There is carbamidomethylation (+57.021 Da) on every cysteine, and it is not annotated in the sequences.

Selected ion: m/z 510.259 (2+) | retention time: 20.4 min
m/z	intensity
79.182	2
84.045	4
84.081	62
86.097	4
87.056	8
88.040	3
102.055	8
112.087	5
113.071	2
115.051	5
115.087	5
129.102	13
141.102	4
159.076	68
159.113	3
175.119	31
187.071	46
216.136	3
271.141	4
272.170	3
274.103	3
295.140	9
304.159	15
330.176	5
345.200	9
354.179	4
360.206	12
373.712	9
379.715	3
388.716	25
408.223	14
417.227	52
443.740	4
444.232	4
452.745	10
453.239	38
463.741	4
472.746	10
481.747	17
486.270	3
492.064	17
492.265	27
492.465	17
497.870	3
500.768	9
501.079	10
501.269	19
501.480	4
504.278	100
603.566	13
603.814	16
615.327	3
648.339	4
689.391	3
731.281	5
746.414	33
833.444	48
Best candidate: DASK[+114.0429]SLER
Match probability: 99%
Mods: a diglycine remnant of ubiquitin on K4 | Elemental formula: C40H70N14O17 | Monoisotopic mass: 1018.5043 Da | Matched intensity: 54% | Backbone bonds with an ion: 6 of 7 | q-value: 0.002 | Organism: Mus musculus | Order taken from the database: S5-L6
Ions assigned: 84.045: immonium E-H2O | 86.097: immonium L/I | 88.040: a1 | 102.055: immonium E | 112.087: immonium R-NH3 | 159.076: a2 | 175.119: y1 | 187.071: b2 | 274.103: b3 | 304.159: y2 | 330.176: int. SK[+114.0429] | 373.712: y5²⁺ | 408.223: y6-H2O²⁺ | 417.227: y6²⁺ | 443.740: y7-H2O²⁺ | 444.232: y7-NH3²⁺ | 452.745: y7²⁺ | 486.270: y4-H2O | 504.278: y4 | 746.414: y5 | 833.444: y6

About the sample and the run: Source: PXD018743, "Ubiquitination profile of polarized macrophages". Species sampled: Mus musculus. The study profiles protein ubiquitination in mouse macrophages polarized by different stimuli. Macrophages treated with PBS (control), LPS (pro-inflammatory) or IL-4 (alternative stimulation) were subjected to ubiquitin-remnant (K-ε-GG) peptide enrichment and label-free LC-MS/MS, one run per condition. Peptides were generated by digestion with trypsin. Fragmentation was carried out by HCD, with Q Exactive as the instrument.